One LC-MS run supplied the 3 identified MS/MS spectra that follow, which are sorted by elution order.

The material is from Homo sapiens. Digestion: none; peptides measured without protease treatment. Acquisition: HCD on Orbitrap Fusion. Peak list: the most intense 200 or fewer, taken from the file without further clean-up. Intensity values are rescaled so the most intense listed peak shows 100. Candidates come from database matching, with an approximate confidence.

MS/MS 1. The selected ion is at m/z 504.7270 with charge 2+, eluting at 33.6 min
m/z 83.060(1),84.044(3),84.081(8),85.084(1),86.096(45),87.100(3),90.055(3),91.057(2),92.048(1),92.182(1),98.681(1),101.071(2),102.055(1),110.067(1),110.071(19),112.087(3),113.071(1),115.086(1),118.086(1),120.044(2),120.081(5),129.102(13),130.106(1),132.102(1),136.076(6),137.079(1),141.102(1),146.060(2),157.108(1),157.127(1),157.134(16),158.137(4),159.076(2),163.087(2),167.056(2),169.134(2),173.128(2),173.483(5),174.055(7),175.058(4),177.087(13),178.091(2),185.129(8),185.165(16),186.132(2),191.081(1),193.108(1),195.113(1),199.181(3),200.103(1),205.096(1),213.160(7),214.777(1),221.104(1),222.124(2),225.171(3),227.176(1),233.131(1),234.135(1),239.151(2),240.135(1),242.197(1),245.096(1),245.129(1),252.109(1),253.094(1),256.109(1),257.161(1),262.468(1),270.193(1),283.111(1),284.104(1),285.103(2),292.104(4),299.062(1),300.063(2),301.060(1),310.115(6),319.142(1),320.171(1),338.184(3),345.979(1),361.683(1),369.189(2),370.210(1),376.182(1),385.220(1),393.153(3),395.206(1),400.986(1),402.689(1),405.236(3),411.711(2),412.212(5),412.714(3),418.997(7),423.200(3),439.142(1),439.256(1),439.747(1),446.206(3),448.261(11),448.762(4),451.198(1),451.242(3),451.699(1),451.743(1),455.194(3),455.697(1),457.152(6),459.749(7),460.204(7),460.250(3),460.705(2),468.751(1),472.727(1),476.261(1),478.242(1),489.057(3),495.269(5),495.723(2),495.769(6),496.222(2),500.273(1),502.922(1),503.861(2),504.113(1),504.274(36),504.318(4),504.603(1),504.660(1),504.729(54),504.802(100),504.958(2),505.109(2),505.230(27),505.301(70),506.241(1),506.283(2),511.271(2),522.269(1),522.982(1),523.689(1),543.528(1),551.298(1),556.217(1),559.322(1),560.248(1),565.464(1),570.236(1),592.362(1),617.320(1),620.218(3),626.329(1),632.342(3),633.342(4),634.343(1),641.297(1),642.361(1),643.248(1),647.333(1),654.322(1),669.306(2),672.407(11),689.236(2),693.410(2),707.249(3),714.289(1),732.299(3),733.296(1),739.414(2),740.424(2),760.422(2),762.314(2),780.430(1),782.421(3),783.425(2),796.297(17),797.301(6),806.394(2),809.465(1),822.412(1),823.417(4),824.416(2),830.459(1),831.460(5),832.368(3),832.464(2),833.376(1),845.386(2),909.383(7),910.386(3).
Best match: VLGDHM(+15.99)YSA
Conf.: 99%
Runners-up: n/a
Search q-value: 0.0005 | Taxon: Homo sapiens
Matched peaks:
m/z 504.729: precursor++
m/z 86.096: immonium L/I
m/z 110.071: immonium H
m/z 796.297: y7
m/z 185.165: a2
m/z 177.087: y2
m/z 460.204: b8++
m/z 213.160: b2
m/z 909.383: y8
m/z 136.076: immonium Y
m/z 310.115: int GDH
m/z 797.301: y7 isotope
m/z 457.152: int GDHM(+15.99)
m/z 732.299: y7-CH4SO
m/z 455.194: y8++
m/z 90.055: y1
m/z 910.386: y8 isotope
m/z 832.368: b7
m/z 423.200: int LGDH
m/z 87.100: immonium L/I isotope
m/z 159.076: y2-H2O
m/z 495.723: precursor-H2O++
m/z 845.386: y8-CH4SO
m/z 669.306: b6
m/z 460.705: b8++ isotope
m/z 496.222: precursor-H2O++ isotope
m/z 178.091: y2 isotope
m/z 451.198: b8-H2O++
m/z 833.376: b7 isotope
m/z 560.248: y5-CH4SO
m/z 137.079: immonium Y isotope
m/z 455.697: y8++ isotope
m/z 472.727: precursor-CH4SO++
m/z 733.296: y7-CH4SO isotope
m/z 522.269: b5
m/z 451.699: b8-H2O++ isotope

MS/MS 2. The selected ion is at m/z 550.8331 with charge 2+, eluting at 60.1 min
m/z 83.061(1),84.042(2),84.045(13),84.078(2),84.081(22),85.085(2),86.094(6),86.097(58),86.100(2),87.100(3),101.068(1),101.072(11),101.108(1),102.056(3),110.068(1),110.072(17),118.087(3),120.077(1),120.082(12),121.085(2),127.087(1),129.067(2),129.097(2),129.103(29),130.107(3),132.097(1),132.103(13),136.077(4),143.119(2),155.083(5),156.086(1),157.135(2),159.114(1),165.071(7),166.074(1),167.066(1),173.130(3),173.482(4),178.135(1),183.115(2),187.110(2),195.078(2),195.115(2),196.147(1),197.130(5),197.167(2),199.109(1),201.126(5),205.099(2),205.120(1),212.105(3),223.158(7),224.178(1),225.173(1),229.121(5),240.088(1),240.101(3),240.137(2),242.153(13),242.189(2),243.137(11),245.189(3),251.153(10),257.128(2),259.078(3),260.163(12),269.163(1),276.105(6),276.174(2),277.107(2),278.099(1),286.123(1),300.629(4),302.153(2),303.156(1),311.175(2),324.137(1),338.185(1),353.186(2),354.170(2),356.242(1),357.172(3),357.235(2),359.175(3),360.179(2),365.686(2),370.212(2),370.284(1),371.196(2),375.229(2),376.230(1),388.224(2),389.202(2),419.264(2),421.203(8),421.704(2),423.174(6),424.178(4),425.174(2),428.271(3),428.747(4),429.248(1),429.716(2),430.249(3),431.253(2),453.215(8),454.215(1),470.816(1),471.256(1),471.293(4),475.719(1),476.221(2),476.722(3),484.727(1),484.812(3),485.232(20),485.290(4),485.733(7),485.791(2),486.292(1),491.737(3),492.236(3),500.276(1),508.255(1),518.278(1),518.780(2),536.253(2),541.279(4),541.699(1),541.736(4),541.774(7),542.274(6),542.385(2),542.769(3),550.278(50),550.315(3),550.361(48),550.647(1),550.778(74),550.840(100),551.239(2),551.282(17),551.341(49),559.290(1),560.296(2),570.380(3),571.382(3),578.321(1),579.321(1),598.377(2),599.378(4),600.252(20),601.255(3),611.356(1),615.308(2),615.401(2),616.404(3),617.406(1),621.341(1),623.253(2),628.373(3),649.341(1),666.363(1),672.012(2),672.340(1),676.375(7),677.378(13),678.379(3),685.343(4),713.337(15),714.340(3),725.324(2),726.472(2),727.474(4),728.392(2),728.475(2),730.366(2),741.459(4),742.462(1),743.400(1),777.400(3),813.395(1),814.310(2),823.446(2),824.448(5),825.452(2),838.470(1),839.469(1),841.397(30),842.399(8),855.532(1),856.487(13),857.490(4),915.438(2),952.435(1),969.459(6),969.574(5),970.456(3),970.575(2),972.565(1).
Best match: KLKEEIDLL
Conf.: 95%
Runners-up: n/a
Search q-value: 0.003 | Taxon: Homo sapiens
Matched peaks:
m/z 550.840: precursor++
m/z 86.097: immonium L/I
m/z 551.341: precursor++ isotope
m/z 84.081: immonium K-NH3
m/z 132.103: y1
m/z 84.045: immonium E-H2O
m/z 856.487: b7
m/z 969.574: b8
m/z 485.290: b8++
m/z 857.490: b7 isotope
m/z 741.459: b6
m/z 428.747: b7++
m/z 628.373: b5
m/z 245.189: y2
m/z 102.056: immonium E
m/z 87.100: immonium L/I isotope
m/z 430.249: y7++
m/z 242.189: b2
m/z 85.085: immonium K-NH3 isotope
m/z 970.575: b8 isotope
m/z 485.791: b8++ isotope
m/z 838.470: b7-H2O
m/z 972.565: y8
m/z 429.248: b7++ isotope
m/z 742.462: b6 isotope
m/z 486.292: b8++ 2nd isotope
m/z 370.284: b3
m/z 839.469: b7-H2O isotope
m/z 101.108: a1
m/z 224.178: b2-H2O
Probably co-isolated: HLSDM(+15.99)LQQL (2+), giving b2 251.153, y2 260.163, b3 338.185, y3 388.224, b4 453.215, b5 600.252, b6 713.337, b7 841.397, b8 969.459

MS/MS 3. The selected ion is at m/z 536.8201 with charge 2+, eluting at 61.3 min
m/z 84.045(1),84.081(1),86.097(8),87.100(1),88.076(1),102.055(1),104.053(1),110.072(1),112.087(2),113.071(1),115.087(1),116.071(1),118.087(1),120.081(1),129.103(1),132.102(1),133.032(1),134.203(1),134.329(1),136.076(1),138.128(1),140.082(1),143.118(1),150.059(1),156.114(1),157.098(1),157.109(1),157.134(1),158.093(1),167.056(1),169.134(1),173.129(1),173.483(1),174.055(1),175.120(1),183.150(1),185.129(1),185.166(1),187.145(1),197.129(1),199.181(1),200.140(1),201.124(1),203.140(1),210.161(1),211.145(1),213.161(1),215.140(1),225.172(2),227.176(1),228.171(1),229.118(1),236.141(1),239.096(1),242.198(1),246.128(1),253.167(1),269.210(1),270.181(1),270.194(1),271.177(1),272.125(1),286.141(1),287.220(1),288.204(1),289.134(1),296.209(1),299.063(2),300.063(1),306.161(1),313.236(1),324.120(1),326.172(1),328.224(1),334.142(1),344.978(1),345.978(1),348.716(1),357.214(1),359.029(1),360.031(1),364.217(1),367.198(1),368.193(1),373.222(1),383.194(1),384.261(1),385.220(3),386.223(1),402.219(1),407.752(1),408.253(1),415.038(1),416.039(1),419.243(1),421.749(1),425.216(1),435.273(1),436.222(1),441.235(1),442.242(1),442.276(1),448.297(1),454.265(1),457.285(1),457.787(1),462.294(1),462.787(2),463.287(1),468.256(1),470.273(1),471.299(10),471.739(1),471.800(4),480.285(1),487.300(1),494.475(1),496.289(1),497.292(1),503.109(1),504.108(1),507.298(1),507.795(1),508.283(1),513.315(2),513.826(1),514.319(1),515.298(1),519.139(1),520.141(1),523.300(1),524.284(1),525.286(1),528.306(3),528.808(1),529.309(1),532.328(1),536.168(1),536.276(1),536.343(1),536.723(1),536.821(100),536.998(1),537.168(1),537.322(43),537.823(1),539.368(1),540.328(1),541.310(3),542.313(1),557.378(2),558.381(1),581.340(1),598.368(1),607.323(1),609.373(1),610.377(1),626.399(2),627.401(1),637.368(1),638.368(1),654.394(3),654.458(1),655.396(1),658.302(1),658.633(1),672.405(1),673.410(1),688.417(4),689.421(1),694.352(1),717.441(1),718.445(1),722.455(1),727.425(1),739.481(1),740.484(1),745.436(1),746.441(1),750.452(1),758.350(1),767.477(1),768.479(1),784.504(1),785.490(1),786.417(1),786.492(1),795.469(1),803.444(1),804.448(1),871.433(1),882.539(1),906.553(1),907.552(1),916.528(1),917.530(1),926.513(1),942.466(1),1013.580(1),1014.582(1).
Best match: RIDGVLIRM
Conf.: 99%
Runners-up: n/a
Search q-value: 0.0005 | Taxon: Homo sapiens
Matched peaks:
m/z 536.821: precursor++
m/z 537.322: precursor++ isotope
m/z 86.097: immonium L/I
m/z 688.417: y6
m/z 528.306: precursor-NH3++
m/z 385.220: b3
m/z 654.394: b6
m/z 541.310: b5
m/z 626.399: a6
m/z 112.087: immonium R-NH3
m/z 513.315: a5
m/z 528.808: precursor-NH3++ isotope
m/z 289.134: y2-NH3
m/z 767.477: b7
m/z 803.444: y7
m/z 524.284: b5-NH3
m/z 462.294: b8++
m/z 637.368: b6-NH3
m/z 442.242: b4
m/z 655.396: b6 isotope
m/z 739.481: a7
m/z 253.167: b2-NH3
m/z 689.421: y6 isotope
m/z 916.528: y8
m/z 272.125: int DGV
m/z 368.193: b3-NH3
m/z 425.216: b4-NH3
m/z 627.401: a6 isotope
m/z 242.198: a2
m/z 529.309: precursor-NH3++ 2nd isotope
m/z 104.053: immonium M
m/z 542.313: b5 isotope
m/z 386.223: b3 isotope
m/z 270.194: b2
m/z 514.319: y4-H2O
m/z 917.530: y8 isotope
m/z 804.448: y7 isotope
m/z 150.059: y1
m/z 270.181: int GVL
m/z 768.479: b7 isotope
m/z 306.161: y2
m/z 906.553: b8-NH3
m/z 525.286: b5-NH3 isotope
m/z 532.328: y4
m/z 638.368: b6-NH3 isotope
m/z 87.100: immonium L/I isotope
m/z 286.141: int IDG
m/z 419.243: y3
m/z 740.484: a7 isotope
m/z 515.298: y4-NH3
m/z 750.452: b7-NH3
m/z 537.823: precursor++ 2nd isotope
m/z 907.552: b8-NH3 isotope
m/z 523.300: b5-H2O
m/z 786.417: y7-NH3
Probably co-isolated: RLAEKFPVI (2+), giving y1 132.102, y3 328.224, b4 470.273, b5 598.368, b6 745.436